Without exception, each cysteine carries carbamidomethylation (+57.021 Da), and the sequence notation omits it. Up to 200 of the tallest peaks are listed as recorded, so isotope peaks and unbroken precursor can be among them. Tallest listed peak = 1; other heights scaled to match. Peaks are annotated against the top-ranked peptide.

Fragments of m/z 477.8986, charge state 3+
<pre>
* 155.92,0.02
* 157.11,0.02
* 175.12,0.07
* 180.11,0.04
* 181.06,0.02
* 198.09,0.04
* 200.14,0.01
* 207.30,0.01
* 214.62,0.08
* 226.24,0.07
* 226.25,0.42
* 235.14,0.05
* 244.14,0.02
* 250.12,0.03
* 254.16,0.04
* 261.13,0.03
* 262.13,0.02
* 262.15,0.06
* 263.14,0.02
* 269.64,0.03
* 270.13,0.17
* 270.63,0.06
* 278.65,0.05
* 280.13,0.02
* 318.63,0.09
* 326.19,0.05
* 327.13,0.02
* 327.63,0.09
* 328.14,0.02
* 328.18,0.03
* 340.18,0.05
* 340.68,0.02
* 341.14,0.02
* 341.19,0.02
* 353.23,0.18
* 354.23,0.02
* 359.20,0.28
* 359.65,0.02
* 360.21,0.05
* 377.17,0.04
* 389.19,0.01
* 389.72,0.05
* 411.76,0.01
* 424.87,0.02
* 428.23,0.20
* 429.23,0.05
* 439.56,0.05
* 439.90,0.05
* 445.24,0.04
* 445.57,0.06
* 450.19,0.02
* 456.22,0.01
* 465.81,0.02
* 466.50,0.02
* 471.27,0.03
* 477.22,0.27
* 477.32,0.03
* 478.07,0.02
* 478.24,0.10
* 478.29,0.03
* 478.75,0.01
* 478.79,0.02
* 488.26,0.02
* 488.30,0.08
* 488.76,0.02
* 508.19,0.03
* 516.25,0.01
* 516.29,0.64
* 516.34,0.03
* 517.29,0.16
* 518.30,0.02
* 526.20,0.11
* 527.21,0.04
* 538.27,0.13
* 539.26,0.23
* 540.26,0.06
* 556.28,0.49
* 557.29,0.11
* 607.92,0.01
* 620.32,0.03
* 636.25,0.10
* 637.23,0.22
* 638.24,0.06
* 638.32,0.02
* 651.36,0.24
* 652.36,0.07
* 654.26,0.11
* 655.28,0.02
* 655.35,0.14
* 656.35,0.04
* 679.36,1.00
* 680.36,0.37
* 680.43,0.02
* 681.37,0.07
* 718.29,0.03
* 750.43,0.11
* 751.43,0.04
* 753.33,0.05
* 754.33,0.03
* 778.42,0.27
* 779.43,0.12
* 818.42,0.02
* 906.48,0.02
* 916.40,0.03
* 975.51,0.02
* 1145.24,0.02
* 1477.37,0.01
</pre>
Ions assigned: 175.12: y(1), 262.15: y(2), 359.20: y(3), 180.11: y(3)++, 526.20: y(4), 654.26: y(5), 327.63: y(5)++, 753.33: y(6), 377.17: y(6)++, 916.40: y(7), 254.16: b(2), 353.23: b(3), 516.29: b(4), 679.36: b(5), 340.18: b(5)++, 778.42: b(6), 389.72: b(6)++, 906.48: b(7), 157.11: y(1)-H2O, 244.14: y(2)-H2O, 341.19: y(3)-H2O, 428.23: y(4)-H3PO4, 508.19: y(4)-H2O, 214.62: y(4)-H3PO4++, 556.28: y(5)-H3PO4, 636.25: y(5)-H2O, 637.23: y(5)-NH3, 278.65: y(5)-H3PO4++, 318.63: y(5)-H2O++, 655.35: y(6)-H3PO4, 328.18: y(6)-H3PO4++, 818.42: y(7)-H3PO4, 450.19: y(7)-NH3++, 975.51: b(8)-H3PO4, 488.26: b(8)-H3PO4++, 488.30: a(4), 651.36: a(5), 750.43: a(6), 445.24: precursor-H3PO4+++, 235.14: int VY-CO, 263.14: int VY, 327.13: int YY, 328.14: y(5)++ isotope, 340.68: b(5)++ isotope, 354.23: b(3) isotope, 360.21: y(3) isotope, 429.23: y(4)-H3PO4 isotope, 445.57: precursor-H3PO4+++ isotope, 488.76: b(8)-H3PO4++ isotope, 517.29: b(4) isotope, 518.30: b(4) 2nd isotope, 527.21: y(4) isotope, 557.29: y(5)-H3PO4 isotope, 638.24: y(5)-NH3 isotope, 652.36: a(5) isotope, 656.35: y(6)-H3PO4 isotope, 680.36: b(5) isotope, 681.37: b(5) 2nd isotope, 751.43: a(6) isotope, 754.33: y(6) isotope, 779.43: b(6) isotope
First choice: RPVYYVQS(+79.97)PSR
Confidence: 99%
Theoretical neutral mass: 1430.6708 Da
Precursor mass error: +2.2 ppm
Share of listed intensity explained: 74%
Bonds covered: 9 of 10
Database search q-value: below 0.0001

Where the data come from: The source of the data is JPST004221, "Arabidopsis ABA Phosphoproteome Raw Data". Organism: Arabidopsis thaliana. Sample conditions: strain: Col-0; genotype: wild type; material: root; treatment: abscisic acid (ABA); dose: 50 µM; time: 0 min; extract: phosphopeptide enrichment (HAMMOC). For digestion, trypsin was used. Fragment spectra were generated by HCD and measured on Q Exactive.